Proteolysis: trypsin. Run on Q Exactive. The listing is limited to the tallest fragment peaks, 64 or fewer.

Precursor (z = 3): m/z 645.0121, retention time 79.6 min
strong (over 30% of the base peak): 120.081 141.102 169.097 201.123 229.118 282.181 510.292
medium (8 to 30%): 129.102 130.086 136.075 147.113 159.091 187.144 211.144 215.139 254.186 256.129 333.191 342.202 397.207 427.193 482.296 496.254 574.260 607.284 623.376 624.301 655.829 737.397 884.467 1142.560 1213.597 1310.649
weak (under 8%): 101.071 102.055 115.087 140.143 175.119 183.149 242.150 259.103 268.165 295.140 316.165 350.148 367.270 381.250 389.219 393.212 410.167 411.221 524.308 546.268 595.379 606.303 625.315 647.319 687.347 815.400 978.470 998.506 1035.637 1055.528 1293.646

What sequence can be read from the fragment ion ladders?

Precursor m/z 645.0121, charge 3+, neutral mass 1932.014 Da.

y series from the C-terminal end, starting value H2O + H+ (19.018):
y1 147.113: +128.095 = K
y2 333.191: +186.078 = W
y3 496.254: +163.063 = Y
y5 737.397: +241.143 = maybe L/I + Q; order not shown
y6 884.467: +147.070 = F
y7 998.506: +114.039 = N
y8 1055.528: +57.022 = G
y9 1142.560: +87.032 = S
y10 1213.597: +71.037 = A
y11 1310.649: +97.052 = P
From the last y ion up to MH+: 622.37 = an unresolved gap

Reading the b ions from the N-terminus, with a proton (1.007) as the start:
b2 229.118: +228.111 = maybe D + L/I, or E + V, or M + P; order not shown
b3 342.202: +113.084 = L/I
b5 510.292: +168.090 = maybe A + P; order not shown
b6 623.376: +113.084 = L/I

Putting the steps together: (228.111 Da)L(168.090 Da)LPASGNF(241.143 Da)YWK. This is not a full sequence. L stands for leucine or isoleucine, which have the same mass.

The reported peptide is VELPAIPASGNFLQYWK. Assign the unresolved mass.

228.111 Da is VE, whose residues add up to 228.111.
168.090 Da is PA, whose residues add up to 168.090.
241.143 Da is LQ, whose residues add up to 241.143.
Calculated mass 1932.015 Da; observed 1932.014 Da.

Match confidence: 99%
Ion assignments:
147.113	y(1)
333.191	y(2)
496.254	y(3)
737.397	y(5)
884.467	y(6)
998.506	y(7)
1055.528	y(8)
1142.560	y(9)
1213.597	y(10)
1310.649	y(11)
655.829	y(11)^2
229.118	b(2)
342.202	b(3)
510.292	b(5)
623.376	b(6)
129.102	y(1)-H2O
130.086	y(1)-NH3
316.165	y(2)-NH3
606.303	y(4)-H2O
607.284	y(4)-NH3
647.319	y(11)-NH3^2
201.123	a(2)
482.296	a(5)
595.379	a(6)
141.102	internal PA-CO
169.097	internal PA
183.149	internal LP-CO
211.144	internal LP
242.150	internal LQ
256.129	internal PAS
259.103	internal SGN
282.181	internal LPA
350.148	internal YW
389.219	internal FLQ
411.221	internal ELPA
427.193	internal PASGN
574.260	internal PASGNF
101.071	immonium Q
102.055	immonium E
120.081	immonium F
136.075	immonium Y
159.091	immonium W